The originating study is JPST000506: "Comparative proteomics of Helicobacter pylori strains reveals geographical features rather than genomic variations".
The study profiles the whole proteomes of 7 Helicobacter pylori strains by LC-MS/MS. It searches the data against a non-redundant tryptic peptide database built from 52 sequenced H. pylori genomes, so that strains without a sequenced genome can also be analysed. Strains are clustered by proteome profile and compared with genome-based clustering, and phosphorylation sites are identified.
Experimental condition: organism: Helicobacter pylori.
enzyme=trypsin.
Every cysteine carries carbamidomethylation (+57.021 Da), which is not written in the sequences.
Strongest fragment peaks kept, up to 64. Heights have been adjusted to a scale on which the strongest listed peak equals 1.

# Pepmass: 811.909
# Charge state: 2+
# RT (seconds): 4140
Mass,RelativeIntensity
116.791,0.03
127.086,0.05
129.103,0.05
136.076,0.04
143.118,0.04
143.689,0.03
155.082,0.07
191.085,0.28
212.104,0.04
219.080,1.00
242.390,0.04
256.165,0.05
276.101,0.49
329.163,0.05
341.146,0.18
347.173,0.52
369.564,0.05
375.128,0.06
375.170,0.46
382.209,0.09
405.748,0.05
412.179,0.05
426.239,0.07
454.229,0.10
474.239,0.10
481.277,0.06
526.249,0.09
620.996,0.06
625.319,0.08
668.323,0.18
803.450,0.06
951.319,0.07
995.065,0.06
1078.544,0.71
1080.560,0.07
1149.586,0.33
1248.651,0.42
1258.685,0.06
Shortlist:
1) M[Oxidation]AGVVAPQDIVDYTK	almost certain
Modifications: oxidation on M1 | Chemical formula: C71H115N17O24S | Bonds covered: 7 of 14 | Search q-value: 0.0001 | Measured neutral mass: 1621.803 Da | Order not shown by the fragments: M1-A2, P7-I10, D12-K15
Labelled peaks: y1-H2O = 129.103, Imm-Y = 136.076, b2-CH4SO = 155.082, a2 = 191.085, b3-CH4SO = 212.104, b2 = 219.080, internal GVV = 256.165, b3 = 276.101, internal PQD = 341.146, a4 = 347.173, b4 = 375.170, internal PQDI = 454.229, b5 = 474.239, b6-CH4SO = 481.277, y4 = 526.249, y5 = 625.319, internal PQDIVD = 668.323, y9 = 1078.544, y10 = 1149.586, y11 = 1248.651